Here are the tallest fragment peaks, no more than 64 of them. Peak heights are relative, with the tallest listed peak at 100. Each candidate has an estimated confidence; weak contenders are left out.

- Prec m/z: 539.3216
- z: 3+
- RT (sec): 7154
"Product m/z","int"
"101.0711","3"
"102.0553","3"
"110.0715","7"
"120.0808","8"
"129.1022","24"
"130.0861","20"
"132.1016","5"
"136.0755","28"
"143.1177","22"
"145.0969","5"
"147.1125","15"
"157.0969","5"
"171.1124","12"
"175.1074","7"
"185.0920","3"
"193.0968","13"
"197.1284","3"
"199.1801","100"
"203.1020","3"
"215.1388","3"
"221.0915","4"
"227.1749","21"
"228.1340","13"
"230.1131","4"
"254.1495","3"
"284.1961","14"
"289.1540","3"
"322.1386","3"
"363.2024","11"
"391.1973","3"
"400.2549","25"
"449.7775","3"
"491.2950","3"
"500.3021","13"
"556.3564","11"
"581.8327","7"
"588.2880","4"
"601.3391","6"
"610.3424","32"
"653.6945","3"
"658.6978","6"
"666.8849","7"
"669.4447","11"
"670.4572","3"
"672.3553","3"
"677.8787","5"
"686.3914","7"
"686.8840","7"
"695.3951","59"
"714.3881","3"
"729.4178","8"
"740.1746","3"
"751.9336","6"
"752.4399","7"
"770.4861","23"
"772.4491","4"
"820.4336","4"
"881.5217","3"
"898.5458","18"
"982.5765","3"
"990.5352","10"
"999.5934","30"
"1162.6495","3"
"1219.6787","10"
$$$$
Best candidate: LIGLGYTQTLRPGVK, probability 0.99
Calculated monoisotopic mass: 1614.9457 Da
Precursor error: -1.7 ppm
Matched intensity: 84%
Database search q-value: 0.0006
From protein: Non-selective voltage-gated ion channel VDAC3 (VDAC3, Q9Y277)
Protein positions: 242-256
Order not fixed by the main ion series: P12-V14
Fragment assignments:
147.1125: y1
400.2549: y4
556.3564: y5
669.4447: y6
770.4861: y7
898.5458: y8
449.7775: y8++
999.5934: y9
500.3021: y9++
1162.6495: y10
581.8327: y10++
1219.6787: y11
610.3424: y11++
666.8849: y12++
695.3951: y13++
751.9336: y14++
227.1749: b2
284.1961: b3
129.1022: y1-H2O
130.0861: y1-NH3
881.5217: y8-NH3
491.2950: y9-H2O++
601.3391: y11-H2O++
686.3914: y13-H2O++
686.8840: y13-NH3++
199.1801: a2
143.1177: int IG-CO
157.0969: int GV
171.1124: int IG
193.0968: int GY-CO
197.1284: int TL-H2O
215.1388: int TL
221.0915: int GY
228.1340: int GLG
230.1131: int TQ
254.1495: int PGV
322.1386: int GYT
391.1973: int GLGY
101.0711: immonium Q
136.0755: immonium Y
752.4399: y14++ 13C

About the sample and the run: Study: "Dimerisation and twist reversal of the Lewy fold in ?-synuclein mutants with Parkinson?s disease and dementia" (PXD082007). The sample is from Homo sapiens. The sample: material: brain; extract: sarkosyl-insoluble fraction; method: label-free LC-MS/MS, Q Exactive Plus. The proteins were cleaved with trypsin. How were the ions fragmented? By HCD.